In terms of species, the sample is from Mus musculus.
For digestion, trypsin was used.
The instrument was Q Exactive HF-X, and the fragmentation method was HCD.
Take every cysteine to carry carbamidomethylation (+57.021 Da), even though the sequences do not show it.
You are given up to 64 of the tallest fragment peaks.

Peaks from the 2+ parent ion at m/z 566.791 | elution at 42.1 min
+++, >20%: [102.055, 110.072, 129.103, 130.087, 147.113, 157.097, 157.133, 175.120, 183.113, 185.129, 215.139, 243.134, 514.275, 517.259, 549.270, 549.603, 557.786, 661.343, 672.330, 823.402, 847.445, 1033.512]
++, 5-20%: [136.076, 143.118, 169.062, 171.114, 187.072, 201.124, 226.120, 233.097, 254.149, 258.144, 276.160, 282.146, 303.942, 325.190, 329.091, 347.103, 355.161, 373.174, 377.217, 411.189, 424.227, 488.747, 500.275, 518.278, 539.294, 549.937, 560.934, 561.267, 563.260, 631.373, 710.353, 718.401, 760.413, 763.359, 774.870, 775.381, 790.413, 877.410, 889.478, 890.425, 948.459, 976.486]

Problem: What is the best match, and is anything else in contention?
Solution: {"VGESVFHTTR": "99%"}

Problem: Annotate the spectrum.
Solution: 129.103 a2 | 661.343 y5 | 517.259 y9²⁺ | 102.055 immonium E | 514.275 y4 | 847.445 y7 | 1033.512 y9 | 157.097 b2 | 110.072 immonium H | 557.786 parent-H2O²⁺ | 175.120 y1 | 258.144 a3 | 377.217 y3 | 760.413 y6 | 424.227 y7²⁺ | 488.747 y8²⁺ | 355.161 b4-H2O | 976.486 y8 | 373.174 b4

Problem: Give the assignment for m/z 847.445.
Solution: m/z 847.445 is y7: the last 7 residues (SVFHTTR), charge 1+.

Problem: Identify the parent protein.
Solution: NADH dehydrogenase [ubiquinone] 1 alpha subcomplex subunit 13 (Ndufa13, Q9ERS2), residues 106 to 115.